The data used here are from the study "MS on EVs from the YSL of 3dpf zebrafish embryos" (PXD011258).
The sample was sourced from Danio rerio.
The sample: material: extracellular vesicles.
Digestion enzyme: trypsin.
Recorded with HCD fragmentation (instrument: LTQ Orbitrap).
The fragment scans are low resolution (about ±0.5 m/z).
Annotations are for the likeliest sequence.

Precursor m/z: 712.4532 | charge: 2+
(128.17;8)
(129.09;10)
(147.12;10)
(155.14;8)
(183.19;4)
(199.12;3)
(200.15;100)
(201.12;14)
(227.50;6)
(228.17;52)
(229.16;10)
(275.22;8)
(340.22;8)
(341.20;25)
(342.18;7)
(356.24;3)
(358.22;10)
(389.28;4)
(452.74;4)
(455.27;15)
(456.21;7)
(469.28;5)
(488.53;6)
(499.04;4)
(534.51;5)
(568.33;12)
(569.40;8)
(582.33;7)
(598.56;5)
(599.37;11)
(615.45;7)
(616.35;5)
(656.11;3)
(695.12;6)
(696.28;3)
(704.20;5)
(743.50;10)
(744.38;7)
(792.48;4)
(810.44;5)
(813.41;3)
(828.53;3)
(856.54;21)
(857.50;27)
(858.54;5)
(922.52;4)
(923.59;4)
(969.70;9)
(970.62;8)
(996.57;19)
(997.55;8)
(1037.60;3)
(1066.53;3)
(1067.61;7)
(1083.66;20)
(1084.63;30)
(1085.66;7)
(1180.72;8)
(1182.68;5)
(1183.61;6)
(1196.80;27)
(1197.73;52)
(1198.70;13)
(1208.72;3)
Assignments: 129.09 y1-H2O | 147.12 y1 | 200.15 a2 | 228.17 b2 | 275.22 y2 | 341.20 b3 | 455.27 b4 | 568.33 b5 | 599.37 y10^2 | 615.45 y5 | 743.50 y6 | 792.48 b7-NH3 | 856.54 y7 | 922.52 b8 | 969.70 y8 | 1083.66 y9 | 1196.80 y10
Possible sequences: {"(cam)-GILNILQLNLKK": "70%"}